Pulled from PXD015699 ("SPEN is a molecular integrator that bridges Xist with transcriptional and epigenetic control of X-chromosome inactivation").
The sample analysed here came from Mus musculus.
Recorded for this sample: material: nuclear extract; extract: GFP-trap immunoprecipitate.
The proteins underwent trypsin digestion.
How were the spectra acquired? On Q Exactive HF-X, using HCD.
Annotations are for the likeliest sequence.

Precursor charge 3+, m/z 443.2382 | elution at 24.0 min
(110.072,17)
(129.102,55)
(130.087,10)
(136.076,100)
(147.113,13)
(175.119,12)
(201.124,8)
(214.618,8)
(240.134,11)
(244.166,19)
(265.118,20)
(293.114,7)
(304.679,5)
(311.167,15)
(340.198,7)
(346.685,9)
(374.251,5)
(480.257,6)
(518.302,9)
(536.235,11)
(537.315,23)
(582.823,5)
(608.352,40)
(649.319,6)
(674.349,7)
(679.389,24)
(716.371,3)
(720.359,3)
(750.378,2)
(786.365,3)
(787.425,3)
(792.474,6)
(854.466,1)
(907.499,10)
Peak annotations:
147.113 y1 +K
374.251 y3 +RA
537.315 y4 +Y
608.352 y5 +A
304.679 y5(2+)
679.389 y6 +A
340.198 y6(2+)
792.474 y7 +I
907.499 y8 +D
518.302 y9(2+) +K
582.823 y10(2+) +E
293.114 b2 +YE
536.235 b4 +KD
649.319 b5 +I
720.359 b6 +A
129.102 y1-18
130.087 y1-17
201.124 y2-17
265.118 a2
136.076 Imm-Y
Sequence: YEKDIAAYRAK
Certainty: 0.99
Formula: C60H94N16O18; Calculated monoisotopic mass: 1326.6932 Da; Share of listed intensity explained: 76%; Stretches of unproven order: R9-A10